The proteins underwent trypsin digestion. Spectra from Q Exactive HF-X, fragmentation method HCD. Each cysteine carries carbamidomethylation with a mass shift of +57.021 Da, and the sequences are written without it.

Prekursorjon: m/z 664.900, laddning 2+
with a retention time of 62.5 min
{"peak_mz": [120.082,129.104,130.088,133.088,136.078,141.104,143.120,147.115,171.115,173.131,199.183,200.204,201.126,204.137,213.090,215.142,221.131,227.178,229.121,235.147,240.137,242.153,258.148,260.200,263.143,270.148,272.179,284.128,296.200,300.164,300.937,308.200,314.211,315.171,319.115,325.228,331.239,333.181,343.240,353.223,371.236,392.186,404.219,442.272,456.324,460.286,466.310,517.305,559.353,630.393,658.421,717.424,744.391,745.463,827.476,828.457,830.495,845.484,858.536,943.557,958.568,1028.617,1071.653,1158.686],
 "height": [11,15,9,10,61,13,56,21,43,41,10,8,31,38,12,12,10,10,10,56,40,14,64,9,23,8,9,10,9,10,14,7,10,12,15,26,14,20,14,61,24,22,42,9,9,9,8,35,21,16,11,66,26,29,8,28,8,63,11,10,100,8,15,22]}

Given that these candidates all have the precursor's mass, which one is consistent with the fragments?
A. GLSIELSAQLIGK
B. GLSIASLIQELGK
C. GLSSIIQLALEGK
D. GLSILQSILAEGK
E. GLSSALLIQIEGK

Answer: D
For the b and y ions, the match counts are 8 for A, 9 for B, 9 for C, 14 for D and 7 for E.

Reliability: very high
Assignments: [(129.104, "y(1)-H2O"), (130.088, "y(1)-NH3"), (143.120, "a(2)"), (147.115, "y(1)"), (171.115, "b(2)"), (173.131, "int(LS-CO)"), (199.183, "int(IL-CO)"), (201.126, "int(LS)"), (204.137, "y(2)"), (227.178, "int(IL)"), (240.137, "b(3)-H2O"), (242.153, "int(LQ)"), (258.148, "b(3)"), (296.200, "int(LSI-H2O)"), (314.211, "int(LSI)"), (315.171, "y(3)-H2O"), (333.181, "y(3)"), (343.240, "a(4)"), (353.223, "b(4)-H2O"), (371.236, "b(4)"), (404.219, "y(4)"), (442.272, "int(SILQ)"), (466.310, "b(5)-H2O"), (517.305, "y(5)"), (630.393, "y(6)"), (717.424, "y(7)"), (827.476, "y(8)-H2O"), (828.457, "y(8)-NH3"), (845.484, "y(8)"), (958.568, "y(9)"), (1071.653, "y(10)"), (1158.686, "y(11)")]